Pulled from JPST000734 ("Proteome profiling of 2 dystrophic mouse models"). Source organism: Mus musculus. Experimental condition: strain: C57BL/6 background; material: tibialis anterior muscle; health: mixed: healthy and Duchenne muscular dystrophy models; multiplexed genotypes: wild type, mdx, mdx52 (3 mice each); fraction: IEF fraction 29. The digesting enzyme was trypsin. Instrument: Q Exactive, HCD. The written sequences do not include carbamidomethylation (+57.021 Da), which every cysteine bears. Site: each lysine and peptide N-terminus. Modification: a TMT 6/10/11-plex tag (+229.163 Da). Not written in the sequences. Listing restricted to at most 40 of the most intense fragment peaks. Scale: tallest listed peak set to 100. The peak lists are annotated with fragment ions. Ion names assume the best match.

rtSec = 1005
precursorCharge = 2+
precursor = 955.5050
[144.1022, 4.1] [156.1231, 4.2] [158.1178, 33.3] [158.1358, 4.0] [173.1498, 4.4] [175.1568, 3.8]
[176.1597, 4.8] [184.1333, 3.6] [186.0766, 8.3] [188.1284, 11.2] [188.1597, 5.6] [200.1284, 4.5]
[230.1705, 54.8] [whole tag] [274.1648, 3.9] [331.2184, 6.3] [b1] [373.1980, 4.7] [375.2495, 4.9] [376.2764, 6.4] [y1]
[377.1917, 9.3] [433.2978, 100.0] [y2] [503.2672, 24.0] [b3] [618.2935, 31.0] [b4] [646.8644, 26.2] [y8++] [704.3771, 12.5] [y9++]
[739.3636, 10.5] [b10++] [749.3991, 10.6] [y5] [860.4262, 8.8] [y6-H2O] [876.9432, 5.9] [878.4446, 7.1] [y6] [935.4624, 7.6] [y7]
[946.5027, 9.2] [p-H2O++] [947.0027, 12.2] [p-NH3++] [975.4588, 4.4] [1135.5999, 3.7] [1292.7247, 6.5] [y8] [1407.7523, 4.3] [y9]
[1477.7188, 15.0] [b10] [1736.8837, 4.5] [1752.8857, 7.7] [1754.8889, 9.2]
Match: TGDDKGESNDGK
Reliability: firm, 99%
Alternatives: none in contention
PTMs: only the fixed ones | Calculated monoisotopic mass: 1908.9997 Da | Precursor error: -2.2 ppm | Measured neutral mass: 1908.995 Da | Order not fixed by the main ion series: G2-D3, S8-D10